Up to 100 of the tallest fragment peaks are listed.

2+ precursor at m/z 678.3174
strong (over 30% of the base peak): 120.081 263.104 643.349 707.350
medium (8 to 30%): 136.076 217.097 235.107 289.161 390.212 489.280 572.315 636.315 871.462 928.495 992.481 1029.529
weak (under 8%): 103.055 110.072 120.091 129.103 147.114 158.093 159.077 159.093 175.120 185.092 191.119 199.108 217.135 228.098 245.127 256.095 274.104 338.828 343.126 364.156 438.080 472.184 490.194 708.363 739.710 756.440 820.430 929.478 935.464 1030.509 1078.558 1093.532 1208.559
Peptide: FDTGS[+27.9949]IAM[+15.9949]VTGGR (strong, 90%)
Modifications: formylation on S5 and oxidation on M8 | Formula: C56H90N16O21S | Calculated mass: 1354.6187 Da | Precursor error: +1.1 ppm | Intensity explained: 76% | Backbone bonds with an ion: 11 of 12 | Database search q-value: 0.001 | Measured neutral mass: 1354.620 Da
Matched peaks: 120.08 immonium F, 158.09 y1-NH3, 159.08 int. TG, 175.12 y1, 235.11 a2, 256.10 int. DTG-H2O, 263.10 b2, 274.10 int. DTG, 289.16 y3, 364.16 b3, 390.21 y4, 489.28 y5, 572.32 y6-CH4SO, 636.32 y6, 643.35 y7-CH4SO, 707.35 y7, 756.44 y8-CH4SO, 820.43 y8, 871.46 y9-CH4SO, 935.46 y9, 992.48 y10, 1029.53 y11-CH4SO, 1093.53 y11, 1208.56 y12

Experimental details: Sample source (organism): Sordaria macrospora. The study compares the proteomes of wild-type Sordaria macrospora sexual spores (ascospores) and vegetative mycelium to understand spore stress resistance. Three biological replicates per stage were analysed by label-free quantitative LC-MS after gel fractionation of each sample. Mycelium (liquid SWG, 4 days) or ascospores (solid SWG, 9-12 days) ground in liquid nitrogen, lysed; 12% SDS-PAGE lanes cut into 6 slices, in-gel digestion, C18 STAGE tips; nanoLC C18 on Q Exactive HF, data-dependent top-10 HCD. Conditions of this sample: genotype: wild type; medium: SWG medium. Protein cleavage by trypsin. Precursors were fragmented using HCD; instrument: Q Exactive HF.